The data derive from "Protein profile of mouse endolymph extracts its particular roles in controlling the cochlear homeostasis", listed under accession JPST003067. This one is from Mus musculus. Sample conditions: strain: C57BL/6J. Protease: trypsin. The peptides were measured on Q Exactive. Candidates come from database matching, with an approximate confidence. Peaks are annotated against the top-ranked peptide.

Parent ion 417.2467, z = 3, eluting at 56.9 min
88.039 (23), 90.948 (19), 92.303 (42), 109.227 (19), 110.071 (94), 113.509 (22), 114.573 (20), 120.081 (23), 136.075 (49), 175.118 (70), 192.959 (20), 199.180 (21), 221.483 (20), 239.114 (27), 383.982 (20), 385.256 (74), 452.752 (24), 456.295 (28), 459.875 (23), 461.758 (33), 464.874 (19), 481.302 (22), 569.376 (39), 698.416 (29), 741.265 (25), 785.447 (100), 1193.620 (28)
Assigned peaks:
H immonium 110.071
y1 175.118
a2 199.180
internal TH 239.114
y3 385.256
y8-18^2+ 452.752
y4 456.295
y8^2+ 461.758
y5 569.376
y6 698.416
y7 785.447
Likeliest peptide: ILTHSELAPLR, 0.99
Chemical formula: C56H96N16O16
Monoisotopic mass: 1248.7190 Da
Bonds covered: 7 of 10
Organism: Mus musculus
Neutral mass: 1248.718 Da
Order not shown by the fragments: I1-T3, P9-L10